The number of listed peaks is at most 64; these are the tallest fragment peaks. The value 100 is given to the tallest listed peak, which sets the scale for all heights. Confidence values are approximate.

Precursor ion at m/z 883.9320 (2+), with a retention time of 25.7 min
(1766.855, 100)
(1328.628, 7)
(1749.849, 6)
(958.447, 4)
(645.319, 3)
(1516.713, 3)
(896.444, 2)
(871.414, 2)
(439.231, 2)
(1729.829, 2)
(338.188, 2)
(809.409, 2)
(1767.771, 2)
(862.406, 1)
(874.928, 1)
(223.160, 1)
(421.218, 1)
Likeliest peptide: HLSTPSSVSPEPQDSAK
Match probability: 90%
Mods: none
Elemental formula: C74H119N21O29
Calculated monoisotopic mass: 1765.8483 Da
Precursor mass error: +0.7 ppm
Explained intensity: 90%
Bond coverage: 5 of 16
Species: Homo sapiens
Order not fixed by the main ion series: H1-L2, S3-T4, P5-V8, P10-E11, P12-K17
Peak annotations:
* 421.218 = b4-H2O+
* 439.231 = b4+
* 645.319 = y6+
* 809.409 = b8+
* 871.414 = y8+
* 874.928 = precursor-H2O++
* 896.444 = b9+
* 958.447 = y9+
* 1328.628 = y13+
* 1516.713 = y15+
* 1766.855 = precursor+

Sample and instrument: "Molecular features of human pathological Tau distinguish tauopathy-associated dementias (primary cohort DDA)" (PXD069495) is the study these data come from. Species sampled: Homo sapiens. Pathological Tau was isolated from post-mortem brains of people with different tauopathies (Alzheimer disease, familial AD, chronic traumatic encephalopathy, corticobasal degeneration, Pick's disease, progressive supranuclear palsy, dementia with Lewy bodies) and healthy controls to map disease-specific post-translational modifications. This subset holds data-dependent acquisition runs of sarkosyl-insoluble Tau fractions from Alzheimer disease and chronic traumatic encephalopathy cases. Experimental condition: material: cerebral cortex; clinical group: chronic traumatic encephalopathy; extract: sarkosyl-insoluble fraction. The digest was prepared with trypsin. The instrument used was timsTOF Pro.